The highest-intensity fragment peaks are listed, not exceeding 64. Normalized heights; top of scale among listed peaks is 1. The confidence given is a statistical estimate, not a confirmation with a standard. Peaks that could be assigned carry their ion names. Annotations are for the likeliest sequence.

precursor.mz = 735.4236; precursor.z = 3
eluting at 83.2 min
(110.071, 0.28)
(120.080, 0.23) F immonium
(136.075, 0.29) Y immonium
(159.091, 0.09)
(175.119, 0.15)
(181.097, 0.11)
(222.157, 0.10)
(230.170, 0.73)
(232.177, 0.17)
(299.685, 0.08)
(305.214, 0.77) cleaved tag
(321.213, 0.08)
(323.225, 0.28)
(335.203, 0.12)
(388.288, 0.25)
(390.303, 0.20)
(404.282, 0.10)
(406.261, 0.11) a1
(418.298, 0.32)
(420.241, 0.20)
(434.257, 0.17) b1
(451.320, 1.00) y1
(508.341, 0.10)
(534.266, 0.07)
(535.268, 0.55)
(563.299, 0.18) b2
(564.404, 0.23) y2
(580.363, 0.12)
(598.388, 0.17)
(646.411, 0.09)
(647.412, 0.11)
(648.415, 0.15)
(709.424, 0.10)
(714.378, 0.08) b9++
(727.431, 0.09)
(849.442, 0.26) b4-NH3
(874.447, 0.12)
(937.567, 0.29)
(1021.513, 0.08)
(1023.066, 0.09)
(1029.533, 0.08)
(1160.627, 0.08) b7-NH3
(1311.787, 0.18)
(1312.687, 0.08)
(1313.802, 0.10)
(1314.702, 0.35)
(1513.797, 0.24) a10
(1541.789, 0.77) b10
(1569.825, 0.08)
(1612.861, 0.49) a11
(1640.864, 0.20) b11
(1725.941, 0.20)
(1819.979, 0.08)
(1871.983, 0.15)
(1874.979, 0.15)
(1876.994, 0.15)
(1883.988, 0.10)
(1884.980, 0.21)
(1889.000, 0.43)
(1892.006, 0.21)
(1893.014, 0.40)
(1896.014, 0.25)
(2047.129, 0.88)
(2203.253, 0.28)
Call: (tmtpro)-EEFRPTIYSNVIK(tmtpro)
Assignment confidence: 99%
PTMs: a TMTpro tag on the N-terminus and a TMTpro tag on K13
Mass error: -0.4 ppm
Bonds covered: 6 of 12
Likely also present: (tmtpro)-DDPLEFK(tmtpro), charge 2, m/z 736.42; its peaks: b2 at 535.268; y2 at 598.388; y3 at 727.431; b5 at 874.447; y5 at 937.567; b6 at 1021.513

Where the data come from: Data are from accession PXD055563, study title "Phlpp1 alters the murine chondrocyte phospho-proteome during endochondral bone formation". Organism of origin: Mus musculus. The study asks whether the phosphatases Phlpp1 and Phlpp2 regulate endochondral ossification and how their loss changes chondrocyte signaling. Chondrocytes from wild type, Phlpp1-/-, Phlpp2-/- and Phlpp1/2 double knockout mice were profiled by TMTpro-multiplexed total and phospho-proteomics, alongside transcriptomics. Cell lysis in SDS/TEAB, S-trap trypsin digestion, TMTpro labelling, basic pH fractionation into 12 concatenated fractions; part analysed as total proteome, rest Fe-NTA phosphopeptide enriched; nanoLC C18 120 min gradient, Orbitrap Eclipse DDA. The sample: material: chondrocytes; extract: total protein (unenriched); fraction: 08. enzyme=trypsin.